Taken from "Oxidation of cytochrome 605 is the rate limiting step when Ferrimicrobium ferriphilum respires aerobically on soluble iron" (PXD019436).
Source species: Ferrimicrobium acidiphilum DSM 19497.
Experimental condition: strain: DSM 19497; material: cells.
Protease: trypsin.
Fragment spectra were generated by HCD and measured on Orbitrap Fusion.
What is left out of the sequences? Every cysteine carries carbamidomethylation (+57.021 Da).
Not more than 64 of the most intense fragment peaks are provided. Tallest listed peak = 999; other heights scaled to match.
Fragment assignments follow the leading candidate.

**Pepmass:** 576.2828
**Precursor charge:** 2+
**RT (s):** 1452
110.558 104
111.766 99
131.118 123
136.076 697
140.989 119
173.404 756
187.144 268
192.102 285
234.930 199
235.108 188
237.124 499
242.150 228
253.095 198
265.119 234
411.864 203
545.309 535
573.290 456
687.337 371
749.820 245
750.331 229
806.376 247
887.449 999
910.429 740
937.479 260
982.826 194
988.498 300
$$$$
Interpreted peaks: {"573.29": "y5", "687.34": "y6", "887.45": "y8", "988.50": "y9", "265.12": "b2", "237.12": "a2", "136.08": "imm. Y"}
Proposed sequence: YTSLNPDDVK [0.85]
Mods: none; Monoisotopic mass: 1150.5506 Da; Share of listed intensity explained: 41%; Protein match: NADH:ubiquinone reductase (non-electrogenic) (FEAC_06080, A0A0D8FW41); Position in protein: 203-212; Observed mass: 1150.551 Da